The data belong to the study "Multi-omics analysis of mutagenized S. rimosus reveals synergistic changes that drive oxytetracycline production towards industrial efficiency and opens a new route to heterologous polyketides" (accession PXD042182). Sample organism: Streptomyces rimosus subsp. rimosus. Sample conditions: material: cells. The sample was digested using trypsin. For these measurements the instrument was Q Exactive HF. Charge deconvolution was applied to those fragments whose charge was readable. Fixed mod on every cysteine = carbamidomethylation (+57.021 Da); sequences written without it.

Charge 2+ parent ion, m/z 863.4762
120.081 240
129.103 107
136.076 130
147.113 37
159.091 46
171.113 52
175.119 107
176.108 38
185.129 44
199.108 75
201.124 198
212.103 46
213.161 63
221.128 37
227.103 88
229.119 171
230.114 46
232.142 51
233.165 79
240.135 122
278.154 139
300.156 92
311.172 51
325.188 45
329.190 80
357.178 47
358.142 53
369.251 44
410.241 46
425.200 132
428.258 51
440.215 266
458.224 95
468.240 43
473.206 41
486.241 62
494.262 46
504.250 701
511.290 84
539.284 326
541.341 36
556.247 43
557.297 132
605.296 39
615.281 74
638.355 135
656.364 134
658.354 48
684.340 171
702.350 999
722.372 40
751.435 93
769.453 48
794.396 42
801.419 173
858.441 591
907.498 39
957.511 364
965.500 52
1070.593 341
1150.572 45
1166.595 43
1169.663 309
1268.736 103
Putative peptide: DLAGTVVLVGVPTPEMK
Estimated probability: 0.99
Modifications: none
Backbone bonds with an ion: 14 of 16
Protein match: S-(Hydroxymethyl)mycothiol dehydrogenase (SRIMR7_27450, A0ABY3Z6Y7)
Position in protein: 270-286
Organism: Streptomyces rimosus
Measured neutral mass: 1724.938 Da
Residues the ladder does not order: D1-L2, P14-E15
Assignments:
ion	m/z
y1-H2O	129.103
y1	147.113
int. PT-CO	171.113
int. LA	185.129
int. PT	199.108
a2	201.124
int. AGT-H2O	212.103
int. VL	213.161
int. PE	227.103
b2	229.119
int. AGT	230.114
y2	278.154
b3	300.156
b4	357.178
int. PEM	358.142
int. VLVG	369.251
b5-H2O	440.215
b5	458.224
y4-H2O	486.241
y4	504.250
b6-H2O	539.284
int. PTPEM	556.247
b6	557.297
y5	605.296
b7-H2O	638.355
b7	656.364
y6-H2O	684.340
y6	702.350
b8-H2O	751.435
b8	769.453
y7	801.419
y8	858.441
y9	957.511
y10	1070.593
y11	1169.663
y12	1268.736